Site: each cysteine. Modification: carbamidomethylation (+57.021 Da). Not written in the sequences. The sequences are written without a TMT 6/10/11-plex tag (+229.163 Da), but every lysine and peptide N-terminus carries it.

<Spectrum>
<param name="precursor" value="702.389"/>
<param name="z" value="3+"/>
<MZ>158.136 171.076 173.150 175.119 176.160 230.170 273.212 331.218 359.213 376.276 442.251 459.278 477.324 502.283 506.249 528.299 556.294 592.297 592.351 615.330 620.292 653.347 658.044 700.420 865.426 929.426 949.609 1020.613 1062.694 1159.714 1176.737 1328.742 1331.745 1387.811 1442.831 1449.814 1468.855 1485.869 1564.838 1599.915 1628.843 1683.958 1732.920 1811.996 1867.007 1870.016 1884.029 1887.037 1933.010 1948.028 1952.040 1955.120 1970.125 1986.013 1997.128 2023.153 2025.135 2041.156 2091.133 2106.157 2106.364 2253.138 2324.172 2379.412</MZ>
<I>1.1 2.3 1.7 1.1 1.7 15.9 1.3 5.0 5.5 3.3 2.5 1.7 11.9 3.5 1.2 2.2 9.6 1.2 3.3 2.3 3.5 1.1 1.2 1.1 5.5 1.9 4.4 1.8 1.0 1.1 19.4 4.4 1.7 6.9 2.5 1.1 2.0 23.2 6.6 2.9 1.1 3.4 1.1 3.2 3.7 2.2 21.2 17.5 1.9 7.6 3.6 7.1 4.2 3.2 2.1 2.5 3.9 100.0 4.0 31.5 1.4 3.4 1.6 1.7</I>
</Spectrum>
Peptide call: EM[+15.9949]NPPDNIKDTK [almost certain]
Modified residues: oxidation on M2 | Cleavages seen: 9 of 11 | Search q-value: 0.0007 | Protein match: Interleukin-18 (IL18, Q14116) | Residues: 121-132 | Species: Homo sapiens | Precursor neutral mass: 2104.145 Da
Explained peaks: 1485.869 [y(9)] | 1176.737 [y(6)] | 230.170 [whole tag] | 477.324 [y(2)] | 556.294 [b(3)-CH4SO] | 1564.838 [b(10)-CH4SO] | 359.213 [b(1)] | 865.426 [b(6)-CH4SO] | 331.218 [a(1)] | 949.609 [y(4)] | 620.292 [b(3)] | 376.276 [y(1)] | 592.351 [y(3)] | 1599.915 [y(10)] | 442.251 [b(2)-CH4SO] | 1468.855 [y(9)-NH3] | 929.426 [b(6)] | 592.297 [a(3)] | 506.249 [b(2)] | 1449.814 [b(9)-CH4SO] | 653.347 [b(4)-CH4SO] | 1159.714 [y(6)-NH3] | 1628.843 [b(10)] | 700.420 [internal DNIK] | 1062.694 [y(5)]

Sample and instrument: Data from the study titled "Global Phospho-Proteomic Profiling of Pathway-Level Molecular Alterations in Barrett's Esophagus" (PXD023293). The biological material was derived from Homo sapiens. Recorded for this sample: material: esophageal biopsy; multiplexed: Barrett's esophagus, paired adjacent normal and non-Barrett's control biopsies. Proteolytic enzyme: trypsin. Recorded on Q Exactive HF-X. The software merged each recognised isotope cluster into one peak at charge 1.